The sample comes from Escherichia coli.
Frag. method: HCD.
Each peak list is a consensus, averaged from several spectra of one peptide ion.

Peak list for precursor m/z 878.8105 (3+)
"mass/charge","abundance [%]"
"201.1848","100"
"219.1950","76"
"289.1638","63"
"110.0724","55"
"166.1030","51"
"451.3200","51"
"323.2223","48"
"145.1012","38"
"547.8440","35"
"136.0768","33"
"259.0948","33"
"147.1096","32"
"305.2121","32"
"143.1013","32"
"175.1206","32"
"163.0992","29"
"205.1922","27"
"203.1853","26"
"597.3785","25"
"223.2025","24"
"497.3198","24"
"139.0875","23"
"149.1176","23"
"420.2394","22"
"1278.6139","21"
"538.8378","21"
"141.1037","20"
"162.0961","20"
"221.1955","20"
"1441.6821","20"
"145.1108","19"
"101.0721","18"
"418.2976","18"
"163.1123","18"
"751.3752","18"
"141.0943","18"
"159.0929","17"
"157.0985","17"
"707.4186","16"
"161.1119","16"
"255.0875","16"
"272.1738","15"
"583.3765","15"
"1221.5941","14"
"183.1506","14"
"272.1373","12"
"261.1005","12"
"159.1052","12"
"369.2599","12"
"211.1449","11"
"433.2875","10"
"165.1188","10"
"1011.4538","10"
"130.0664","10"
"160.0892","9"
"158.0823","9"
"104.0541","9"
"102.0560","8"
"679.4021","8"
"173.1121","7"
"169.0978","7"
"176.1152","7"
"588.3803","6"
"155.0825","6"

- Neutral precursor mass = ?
  The expression (m/z − 1.00728) × 3 evaluates to 2633.410 Da.

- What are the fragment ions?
  - 175.1206: y_1
- 289.1638: y_2
- 751.3752: y_6
- 1011.4538: y_8
- 1221.5941: y_10
- 1278.6139: y_11
- 1441.6821: y_12
- 369.2599: b_1++
- 433.2875: b_2++
- 497.3198: b_3++
- 547.8440: b_4++
- 597.3785: b_5++
- 707.4186: b_7++
- 272.1373: y_2-NH3
- 538.8378: b_4-H2O++
- 588.3803: b_5-H2O++
- 101.0721: immonium Q
- 102.0560: immonium E
- 104.0541: immonium M
- 136.0768: immonium Y
- 305.2121: whole tag

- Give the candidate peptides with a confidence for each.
  [iTRAQ8plex]-K[iTRAQ8plex]QQTVYGPLMEYIADNR
ID confidence: 99%

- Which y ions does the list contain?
  y1, y2, y6, y8, y10, y11 and y12.

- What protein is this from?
  Acid stress protein IbaG (ibaG, P0A9W6), residues 45 to 61.

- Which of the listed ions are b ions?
  b1, b2, b3, b4, b5 and b7.

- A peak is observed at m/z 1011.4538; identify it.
  The m/z 1011.4538 peak is y_8, meaning the last 8 residues (MEYIADNR), charge 1+.